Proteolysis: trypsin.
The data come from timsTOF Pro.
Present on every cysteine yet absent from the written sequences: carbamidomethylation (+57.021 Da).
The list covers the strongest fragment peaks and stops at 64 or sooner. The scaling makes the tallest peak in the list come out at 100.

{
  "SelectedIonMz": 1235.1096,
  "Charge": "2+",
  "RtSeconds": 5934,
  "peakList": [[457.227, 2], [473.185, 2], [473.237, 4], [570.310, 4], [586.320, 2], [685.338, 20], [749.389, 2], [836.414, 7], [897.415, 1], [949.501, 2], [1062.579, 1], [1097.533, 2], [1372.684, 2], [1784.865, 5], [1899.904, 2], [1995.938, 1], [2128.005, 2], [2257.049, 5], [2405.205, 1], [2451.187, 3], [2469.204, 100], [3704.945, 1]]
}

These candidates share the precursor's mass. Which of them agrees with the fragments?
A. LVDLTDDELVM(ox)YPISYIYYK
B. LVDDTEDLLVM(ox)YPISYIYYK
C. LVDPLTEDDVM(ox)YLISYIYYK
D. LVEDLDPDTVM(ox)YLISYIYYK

(D)
The counts of b and y ions that match are 6 for A, 6 for B, 9 for C and 16 for D.

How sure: high
Peak annotations:
457.227,b4
473.185,EDLD internal
473.237,y3
570.310,b5
586.320,y4
685.338,b6
749.389,y5
836.414,y6
897.415,b8
949.501,y7
1062.579,y8
1097.533,b10
1372.684,y10
1784.865,y14
1899.904,y15
1995.938,y16-NH3
2128.005,y17
2257.049,y18
2469.204,prec